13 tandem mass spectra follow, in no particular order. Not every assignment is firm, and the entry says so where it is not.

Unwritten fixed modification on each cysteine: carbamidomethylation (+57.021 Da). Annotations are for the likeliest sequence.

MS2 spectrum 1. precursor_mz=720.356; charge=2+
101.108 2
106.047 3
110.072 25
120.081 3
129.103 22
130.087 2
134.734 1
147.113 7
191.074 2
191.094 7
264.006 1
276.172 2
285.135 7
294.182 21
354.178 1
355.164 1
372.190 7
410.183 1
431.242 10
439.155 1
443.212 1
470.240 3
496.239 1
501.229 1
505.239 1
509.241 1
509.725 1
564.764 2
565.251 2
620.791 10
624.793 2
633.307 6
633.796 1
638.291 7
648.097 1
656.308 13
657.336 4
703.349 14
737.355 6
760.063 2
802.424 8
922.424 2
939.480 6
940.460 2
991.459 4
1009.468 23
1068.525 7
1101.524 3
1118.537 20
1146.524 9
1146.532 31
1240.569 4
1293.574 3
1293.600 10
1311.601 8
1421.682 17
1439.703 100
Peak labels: a1 101.108 | H immonium 110.072 | F immonium 120.081 | y1-H2O 129.103 | y1-NH3 130.087 | y1 147.113 | y2-H2O 276.172 | int. HF 285.135 | y2 294.182 | b4-H2O 354.178 | b4-NH3 355.164 | b4 372.190 | y3 431.242 | int. GDEH 439.155 | y8++ 470.240 | b10-H2O++ 496.239 | b5 501.229 | b10++ 505.239 | b11-H2O++ 564.764 | b11-NH3++ 565.251 | y11++ 620.791 | b6 638.291 | y12++ 656.308 | y6 703.349 | b7 737.355 | y7 802.424 | y8 939.480 | b10-H2O 991.459 | b10 1009.468 | y9 1068.525 | a11 1118.537 | b11 1146.532 | y11 1240.569 | b12 1293.600 | y12 1311.601 | prec 1439.703
Sequence: KAGDEHVNSAHFK, probability 99%
Mods: none; Calculated monoisotopic mass: 1438.6953 Da; Share of listed intensity explained: 85%; Protein match: Antibiotic biosynthesis monooxygenase (SRIMR7_09390, A0ABY3YWC6); Taxon: Streptomyces rimosus

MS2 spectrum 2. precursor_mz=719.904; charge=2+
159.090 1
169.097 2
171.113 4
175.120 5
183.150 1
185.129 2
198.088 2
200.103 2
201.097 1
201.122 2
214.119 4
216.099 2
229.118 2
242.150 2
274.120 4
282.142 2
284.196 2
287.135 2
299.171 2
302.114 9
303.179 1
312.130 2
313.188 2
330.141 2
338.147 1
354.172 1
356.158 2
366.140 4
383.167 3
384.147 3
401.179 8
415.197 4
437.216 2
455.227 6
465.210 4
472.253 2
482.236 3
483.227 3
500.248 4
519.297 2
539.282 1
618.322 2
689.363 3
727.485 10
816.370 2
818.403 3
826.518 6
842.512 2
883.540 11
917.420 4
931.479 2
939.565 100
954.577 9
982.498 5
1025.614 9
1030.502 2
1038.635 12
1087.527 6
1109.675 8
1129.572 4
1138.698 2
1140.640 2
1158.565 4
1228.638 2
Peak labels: int. AV 171.113 | y1 175.120 | int. AL 185.129 | int. SQ-H2O 198.088 | int. QA 200.103 | int. SQ 216.099 | int. SQA 287.135 | int. QAV 299.171 | b4-H2O 312.130 | b4 330.141 | b5-H2O 383.167 | b5 401.179 | a6 472.253 | b6-H2O 482.236 | b6 500.248 | int. PDALAA 539.282 | y7 727.485 | y8 842.512 | y9 939.565 | y10 1038.635 | y11 1109.675
Sequence: GGSQAVPDALAALLR, probability 90%
Mods: none; Calculated monoisotopic mass: 1437.7940 Da; Share of listed intensity explained: 55%; Protein match: Zeta-carotene-forming phytoene desaturase (carA2, A0ABY3YWC2); Taxon: Streptomyces rimosus

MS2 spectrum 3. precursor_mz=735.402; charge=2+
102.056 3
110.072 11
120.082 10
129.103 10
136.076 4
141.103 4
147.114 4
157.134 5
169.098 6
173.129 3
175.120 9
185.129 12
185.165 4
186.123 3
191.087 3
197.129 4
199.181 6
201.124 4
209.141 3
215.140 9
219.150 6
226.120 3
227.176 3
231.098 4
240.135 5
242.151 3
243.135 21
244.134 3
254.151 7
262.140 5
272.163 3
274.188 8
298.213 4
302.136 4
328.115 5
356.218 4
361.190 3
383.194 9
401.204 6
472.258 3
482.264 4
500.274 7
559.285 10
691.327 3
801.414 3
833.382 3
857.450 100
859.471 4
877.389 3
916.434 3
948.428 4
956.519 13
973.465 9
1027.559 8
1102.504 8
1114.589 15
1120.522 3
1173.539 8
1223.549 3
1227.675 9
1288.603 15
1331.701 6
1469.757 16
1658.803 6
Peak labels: E immonium 102.056 | y1 175.120 | a2 215.140 | b2 243.135 | int. LSA-H2O 254.151 | int. LSA 272.163 | b3 356.218 | int. ELSA 401.204 | y8 857.450 | y9 956.519 | y10 1027.559 | y11 1114.589 | y12 1227.675
Sequence: IELSAVPQTEVAGR, probability 90%
Mods: none; Calculated monoisotopic mass: 1468.7886 Da; Share of listed intensity explained: 43%; Protein match: histidine kinase (SRIMR7_11475, A0ABY3YXP7); Taxon: Streptomyces rimosus

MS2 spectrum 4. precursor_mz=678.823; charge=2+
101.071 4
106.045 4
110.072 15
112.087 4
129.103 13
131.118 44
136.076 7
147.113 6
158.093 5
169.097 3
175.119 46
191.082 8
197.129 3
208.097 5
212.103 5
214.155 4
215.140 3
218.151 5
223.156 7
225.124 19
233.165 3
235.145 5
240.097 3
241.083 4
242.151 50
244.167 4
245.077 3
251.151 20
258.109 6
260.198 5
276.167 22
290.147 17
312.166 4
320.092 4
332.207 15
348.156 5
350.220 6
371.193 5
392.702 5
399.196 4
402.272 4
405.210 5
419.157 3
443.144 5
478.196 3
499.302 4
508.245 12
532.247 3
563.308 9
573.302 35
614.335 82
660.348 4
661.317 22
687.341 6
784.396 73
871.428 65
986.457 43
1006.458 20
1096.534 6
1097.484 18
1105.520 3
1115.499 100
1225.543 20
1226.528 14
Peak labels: Q immonium 101.071 | R-NH3 immonium 112.087 | y1-NH3 158.093 | int. PA 169.097 | y1 175.119 | int. PN 212.103 | a2 214.155 | b2-NH3 225.124 | int. QE-H2O 240.097 | b2 242.151 | int. ED 245.077 | int. QE 258.109 | y2 276.167 | b3 371.193 | y7++ 392.702 | y3 405.210 | y5 573.302 | y6 687.341 | y7 784.396 | y8 871.428 | y9 986.457 | y10-H2O 1097.484 | y10 1115.499 | y11-H2O 1225.543 | y11-NH3 1226.528
Sequence: LQEDSPNPAETR, probability 99%
Mods: none; Calculated monoisotopic mass: 1355.6317 Da; Share of listed intensity explained: 59%; Protein match: HTH cro/C1-type domain-containing protein (SRIMR7_17420, A0ABY3Z350); Taxon: Streptomyces rimosus

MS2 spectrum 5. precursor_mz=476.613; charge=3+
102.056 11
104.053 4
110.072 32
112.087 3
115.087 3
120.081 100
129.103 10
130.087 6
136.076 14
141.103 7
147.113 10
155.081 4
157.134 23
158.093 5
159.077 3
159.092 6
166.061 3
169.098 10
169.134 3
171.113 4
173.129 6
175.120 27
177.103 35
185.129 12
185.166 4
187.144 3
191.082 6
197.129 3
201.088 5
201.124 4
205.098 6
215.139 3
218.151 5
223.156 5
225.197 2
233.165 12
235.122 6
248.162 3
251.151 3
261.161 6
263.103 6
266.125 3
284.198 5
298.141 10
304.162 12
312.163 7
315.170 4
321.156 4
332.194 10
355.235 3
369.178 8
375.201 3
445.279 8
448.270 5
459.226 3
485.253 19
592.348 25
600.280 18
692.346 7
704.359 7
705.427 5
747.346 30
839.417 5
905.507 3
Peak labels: E immonium 102.056 | F immonium 120.081 | y1-H2O 129.103 | y1-NH3 130.087 | y1 147.113 | a2 157.134 | b2 185.129 | y2-NH3 201.124 | y2 218.151 | b3 284.198 | int. PAE 298.141 | y3-NH3 315.170 | y3 332.194 | b4 355.235 | int. APAE 369.178 | int. FLN 375.201 | y4 445.279 | y5 592.348 | y6 705.427 | y8 905.507
Sequence: ALVAPAEAIFLNAK, probability 99%
Mods: none; Calculated monoisotopic mass: 1426.8184 Da; Share of listed intensity explained: 42%; Protein match: Ribosome-binding ATPase YchF (ychF, A0ABY3YZZ4); Taxon: Streptomyces rimosus

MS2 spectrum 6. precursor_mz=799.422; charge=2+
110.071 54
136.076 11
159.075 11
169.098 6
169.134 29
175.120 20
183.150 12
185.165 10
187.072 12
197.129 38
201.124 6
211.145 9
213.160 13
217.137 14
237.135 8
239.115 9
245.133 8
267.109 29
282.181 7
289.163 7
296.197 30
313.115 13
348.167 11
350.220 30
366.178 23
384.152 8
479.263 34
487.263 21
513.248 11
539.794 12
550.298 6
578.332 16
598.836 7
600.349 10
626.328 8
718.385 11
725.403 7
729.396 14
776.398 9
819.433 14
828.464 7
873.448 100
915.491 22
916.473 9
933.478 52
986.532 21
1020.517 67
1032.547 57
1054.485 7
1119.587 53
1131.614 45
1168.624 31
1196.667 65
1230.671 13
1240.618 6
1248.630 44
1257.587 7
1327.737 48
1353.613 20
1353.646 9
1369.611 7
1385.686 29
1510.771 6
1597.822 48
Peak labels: H immonium 110.071 | y1 175.120 | a2 185.165 | b2 213.160 | int. VHE-H2O 348.167 | b3 350.220 | int. VHE 366.178 | b4 479.263 | int. HEVF 513.248 | y4 550.298 | b5 578.332 | b6 725.403 | y6 776.398 | y7 873.448 | y8 1020.517 | y9 1119.587 | y10 1248.630 | y11 1385.686
Sequence: IVHEVFPPEEVFR, probability 99%
Mods: none; Calculated monoisotopic mass: 1596.8300 Da; Share of listed intensity explained: 39%; Protein match: Glucose-6-phosphate 1-dehydrogenase (zwf, A0ABY3ZA83); Taxon: Streptomyces rimosus

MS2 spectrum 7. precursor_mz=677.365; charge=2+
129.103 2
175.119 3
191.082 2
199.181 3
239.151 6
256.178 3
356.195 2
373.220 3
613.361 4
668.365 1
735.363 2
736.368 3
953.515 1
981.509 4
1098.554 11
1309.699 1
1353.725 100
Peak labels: y1 175.119 | b2-NH3 239.151 | b2 256.178 | y3-NH3 356.195 | y3 373.220 | prec-H2O++ 668.365 | a11 953.515 | b11 981.509 | y12 1098.554 | prec 1353.725
Sequence: VRPAAGAGTAEPTR, probability 60%

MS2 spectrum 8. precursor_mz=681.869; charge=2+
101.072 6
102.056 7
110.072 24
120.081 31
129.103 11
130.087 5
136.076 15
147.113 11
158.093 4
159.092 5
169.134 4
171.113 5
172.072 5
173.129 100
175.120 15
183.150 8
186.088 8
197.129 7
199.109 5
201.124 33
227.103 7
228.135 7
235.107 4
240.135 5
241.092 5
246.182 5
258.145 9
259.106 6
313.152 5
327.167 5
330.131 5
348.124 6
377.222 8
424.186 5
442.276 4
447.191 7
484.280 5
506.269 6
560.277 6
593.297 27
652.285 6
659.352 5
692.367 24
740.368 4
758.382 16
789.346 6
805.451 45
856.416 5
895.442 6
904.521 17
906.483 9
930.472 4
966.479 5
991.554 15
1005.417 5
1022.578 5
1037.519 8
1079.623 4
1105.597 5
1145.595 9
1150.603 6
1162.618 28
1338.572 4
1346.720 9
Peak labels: E immonium 102.056 | y1-H2O 129.103 | y1-NH3 130.087 | y1 147.113 | int. LG 171.113 | int. GN 172.072 | a2 173.129 | b2 201.124 | b3-H2O 240.135 | int. GNS-H2O 241.092 | y2 246.182 | b3 258.145 | int. GNS 259.106 | int. SEM 348.124 | y3 377.222 | int. VSEM 447.191 | y4 506.269 | y5 593.297 | y6 692.367 | y7 805.451 | y8 904.521 | y9 991.554 | y10 1105.597 | y11-NH3 1145.595 | y11 1162.618
Sequence: SLGNSVLVSEMVK, probability 99%
Mods: none; Calculated monoisotopic mass: 1361.7225 Da; Share of listed intensity explained: 58%; Protein match: Cysteine--tRNA ligase (cysS, A0ABY3Z0T8); Taxon: Streptomyces rimosus

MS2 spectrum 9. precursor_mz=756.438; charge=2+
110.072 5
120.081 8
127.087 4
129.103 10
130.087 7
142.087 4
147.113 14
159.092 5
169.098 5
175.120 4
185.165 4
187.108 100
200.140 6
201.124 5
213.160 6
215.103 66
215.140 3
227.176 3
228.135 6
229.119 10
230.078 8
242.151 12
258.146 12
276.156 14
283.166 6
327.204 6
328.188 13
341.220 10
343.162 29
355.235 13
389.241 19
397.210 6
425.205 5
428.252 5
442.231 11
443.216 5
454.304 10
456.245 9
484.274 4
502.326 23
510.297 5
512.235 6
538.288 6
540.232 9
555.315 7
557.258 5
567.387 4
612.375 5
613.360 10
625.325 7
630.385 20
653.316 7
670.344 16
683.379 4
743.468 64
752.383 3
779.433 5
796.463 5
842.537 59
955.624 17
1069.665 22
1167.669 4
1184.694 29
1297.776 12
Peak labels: y1-H2O 129.103 | y1-NH3 130.087 | y1 147.113 | int. VL-CO 185.165 | a2 187.108 | int. NL-CO 200.140 | int. LD-CO 201.124 | int. VL 213.160 | b2 215.103 | int. LL 227.176 | int. NL 228.135 | int. LD 229.119 | int. DN 230.078 | int. LQ 242.151 | y2-H2O 258.146 | y2 276.156 | int. NLV 327.204 | b3 328.188 | int. VLQ 341.220 | int. LDN 343.162 | int. LQL 355.235 | y3 389.241 | b4-H2O 425.205 | int. VLDN 442.231 | b4 443.216 | int. LVLQ 454.304 | int. LDNL 456.245 | y4 502.326 | b5-NH3 540.232 | b5 557.258 | y5-H2O 612.375 | y5-NH3 613.360 | y5 630.385 | b6-NH3 653.316 | b6 670.344 | y6 743.468 | b7-NH3 752.383 | y7 842.537 | y8 955.624 | y9 1069.665 | y10-NH3 1167.669 | y10 1184.694 | y11 1297.776
Sequence: DVLDNLVLQLLEK, probability 99%
Mods: none; Calculated monoisotopic mass: 1510.8607 Da; Share of listed intensity explained: 87%; Protein match: ATP-dependent zinc metalloprotease FtsH (ftsH1, A0ABY3Z1S7); Taxon: Streptomyces rimosus

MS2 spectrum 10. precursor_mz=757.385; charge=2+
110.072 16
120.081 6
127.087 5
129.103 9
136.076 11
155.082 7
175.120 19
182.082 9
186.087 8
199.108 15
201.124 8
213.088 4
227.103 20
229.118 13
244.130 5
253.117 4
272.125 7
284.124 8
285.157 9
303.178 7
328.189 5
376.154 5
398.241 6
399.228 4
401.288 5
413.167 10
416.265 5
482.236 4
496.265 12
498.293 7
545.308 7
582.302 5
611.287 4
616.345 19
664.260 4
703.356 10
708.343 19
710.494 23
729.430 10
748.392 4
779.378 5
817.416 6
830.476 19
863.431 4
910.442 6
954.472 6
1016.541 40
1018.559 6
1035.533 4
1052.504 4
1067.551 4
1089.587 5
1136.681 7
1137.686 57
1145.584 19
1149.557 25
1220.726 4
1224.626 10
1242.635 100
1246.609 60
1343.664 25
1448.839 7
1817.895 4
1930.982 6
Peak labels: Y immonium 136.076 | y1 175.120 | y3 303.178 | y9-H2O++ 482.236 | y10 1052.504 | y11 1149.557 | y12 1246.609 | y13 1343.664
Sequence: IGPPPAAESYLDAGR, probability 95%
Mods: none; Calculated monoisotopic mass: 1512.7573 Da; Share of listed intensity explained: 20%; Protein match: biotin carboxylase (accA2, A0ABY3Z7D3); Taxon: Streptomyces rimosus
Likely co-fragmented peptide: DGVPEGETLAEVAAR/2 at m/z 757.38, with b3 272.125 | y4 416.265 | y5 545.308 | y6 616.345 | y7 729.430 | y8 830.476 | y10 1016.541 | y11 1145.584 | y12 1242.635

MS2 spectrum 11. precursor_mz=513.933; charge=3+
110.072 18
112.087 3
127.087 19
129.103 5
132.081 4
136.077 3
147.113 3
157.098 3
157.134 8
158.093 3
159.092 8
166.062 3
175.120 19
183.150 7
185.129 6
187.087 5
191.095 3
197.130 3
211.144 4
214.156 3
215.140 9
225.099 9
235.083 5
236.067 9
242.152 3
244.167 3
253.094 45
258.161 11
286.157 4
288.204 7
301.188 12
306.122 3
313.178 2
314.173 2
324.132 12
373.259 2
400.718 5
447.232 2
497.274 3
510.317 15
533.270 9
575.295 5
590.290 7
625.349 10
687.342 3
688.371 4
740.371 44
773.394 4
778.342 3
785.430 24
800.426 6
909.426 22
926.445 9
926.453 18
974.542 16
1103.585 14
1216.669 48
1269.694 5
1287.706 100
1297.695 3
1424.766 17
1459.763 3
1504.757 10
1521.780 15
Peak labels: H immonium 110.072 | R-NH3 immonium 112.087 | int. AL-CO 157.134 | y1-NH3 158.093 | y1 175.120 | int. AL 185.129 | int. LT-H2O 197.130 | int. LT 215.140 | a2 225.099 | b2-H2O 235.083 | b2 253.094 | b3-H2O 306.122 | int. ALE 314.173 | b3 324.132 | y5 533.270 | y7-NH3 773.394 | y9 974.542 | y10 1103.585 | y11 1216.669 | y12-H2O 1269.694 | y12 1287.706 | y13 1424.766
Sequence: DHALEALTRPSSSR, probability 99%
Mods: none; Calculated monoisotopic mass: 1538.7801 Da; Share of listed intensity explained: 52%; Protein match: Acyl-CoA dehydrogenase YdbM (ydbM, A0ABY3ZDR6); Taxon: Streptomyces rimosus

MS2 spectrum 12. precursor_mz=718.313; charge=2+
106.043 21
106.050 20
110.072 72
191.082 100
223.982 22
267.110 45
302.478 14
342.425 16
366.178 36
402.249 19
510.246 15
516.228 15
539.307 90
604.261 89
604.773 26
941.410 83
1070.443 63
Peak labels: H immonium 110.072 | int. EH 267.110 | b3 366.178 | y4 402.249 | y5 539.307 | y11++ 604.261 | y9 941.410 | y10 1070.443
Sequence: VEHEGDDDHGVAR, probability 90%
Mods: none; Calculated monoisotopic mass: 1434.6124 Da; Share of listed intensity explained: 67%; Protein match: Peptidase propeptide and YPEB domain protein (SRIMR7_12420, A0ABY3Z075); Taxon: Streptomyces rimosus

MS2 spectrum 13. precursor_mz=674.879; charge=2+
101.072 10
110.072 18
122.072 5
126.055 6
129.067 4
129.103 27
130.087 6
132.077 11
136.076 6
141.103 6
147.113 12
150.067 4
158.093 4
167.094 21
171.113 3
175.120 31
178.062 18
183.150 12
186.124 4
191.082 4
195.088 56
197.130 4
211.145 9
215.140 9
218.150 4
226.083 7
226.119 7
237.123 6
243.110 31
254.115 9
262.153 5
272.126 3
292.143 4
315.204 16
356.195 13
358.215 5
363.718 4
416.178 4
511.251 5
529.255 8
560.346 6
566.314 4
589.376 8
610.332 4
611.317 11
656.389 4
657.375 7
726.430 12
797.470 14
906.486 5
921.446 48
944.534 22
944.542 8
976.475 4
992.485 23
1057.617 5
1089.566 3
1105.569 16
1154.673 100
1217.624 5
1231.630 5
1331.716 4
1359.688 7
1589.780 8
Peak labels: H immonium 110.072 | y1-NH3 158.093 | a2 167.094 | y1 175.120 | b2 195.088 | b3 292.143 | int. PLF 358.215 | y6++ 363.718 | int. PLFAH 566.314 | y5 589.376 | y6 726.430 | y7 797.470 | y8 944.534 | y9 1057.617 | y10 1154.673
Sequence: GHPLFAHVTLTR, probability 99%
Mods: none; Calculated monoisotopic mass: 1347.7412 Da; Share of listed intensity explained: 41%; Protein match: PhoH-like protein (ybeZ1, A0ABY3Z0P5); Taxon: Streptomyces rimosus

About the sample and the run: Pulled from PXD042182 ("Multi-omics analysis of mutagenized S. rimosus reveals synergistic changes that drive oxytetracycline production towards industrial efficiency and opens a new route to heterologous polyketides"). Species: Streptomyces rimosus subsp. rimosus. The proteins were cleaved with trypsin. Run on Q Exactive HF. The peak lists were processed by MaxQuant, which moves fragments of known charge to their 1+ m/z.